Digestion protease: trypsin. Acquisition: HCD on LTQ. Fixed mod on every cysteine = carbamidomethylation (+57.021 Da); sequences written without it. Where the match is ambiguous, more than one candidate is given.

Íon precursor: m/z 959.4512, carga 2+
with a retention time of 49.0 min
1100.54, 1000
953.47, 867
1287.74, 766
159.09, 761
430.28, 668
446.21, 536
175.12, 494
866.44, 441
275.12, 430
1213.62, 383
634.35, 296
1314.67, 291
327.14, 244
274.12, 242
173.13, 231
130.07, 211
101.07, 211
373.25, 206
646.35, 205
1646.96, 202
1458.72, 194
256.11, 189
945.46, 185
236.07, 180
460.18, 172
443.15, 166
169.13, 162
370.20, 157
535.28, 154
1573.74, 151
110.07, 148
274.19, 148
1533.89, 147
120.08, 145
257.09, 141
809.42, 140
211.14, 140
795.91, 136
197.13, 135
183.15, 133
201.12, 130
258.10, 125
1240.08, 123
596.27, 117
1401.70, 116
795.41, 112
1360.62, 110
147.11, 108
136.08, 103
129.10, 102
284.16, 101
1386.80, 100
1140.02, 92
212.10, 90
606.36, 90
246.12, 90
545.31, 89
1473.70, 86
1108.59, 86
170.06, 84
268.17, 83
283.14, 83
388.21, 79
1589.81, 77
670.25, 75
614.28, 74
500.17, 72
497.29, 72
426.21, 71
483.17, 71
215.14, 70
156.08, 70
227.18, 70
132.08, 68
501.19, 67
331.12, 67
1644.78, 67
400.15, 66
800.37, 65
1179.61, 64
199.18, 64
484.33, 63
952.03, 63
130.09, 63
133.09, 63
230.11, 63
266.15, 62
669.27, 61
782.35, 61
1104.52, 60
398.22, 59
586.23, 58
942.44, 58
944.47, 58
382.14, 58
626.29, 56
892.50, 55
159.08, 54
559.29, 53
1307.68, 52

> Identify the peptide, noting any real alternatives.
WSADGSTLFSGYTDGVVR - firm

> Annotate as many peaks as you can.
120.08,immonium F
136.08,immonium Y
159.08,internal-SA
159.09,immonium W
175.12,y1+
197.13,internal-TL-H2O
215.14,internal-TL
246.12,a2+
256.11,b2-H2O+
274.12,b2+
274.19,y2+
327.14,b3-H2O+
373.25,y3+
430.28,y4+
460.18,b4+
586.23,b6-H2O+
646.35,y6+
809.42,y7+
866.44,y8+
953.47,y9+
1100.54,y10+
1213.62,y11+
1314.67,y12+
1401.70,y13+
1458.72,y14+
1573.74,y15+
1644.78,y16+

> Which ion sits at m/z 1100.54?
The ion observed at m/z 1100.54 is y10+. It represents the last 10 residues (FSGYTDGVVR), charge 1+.

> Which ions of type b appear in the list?
b2 and b4.

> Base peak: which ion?
The ion y10+ accounts for m/z 1100.54: the last 10 residues (FSGYTDGVVR), charge 1+.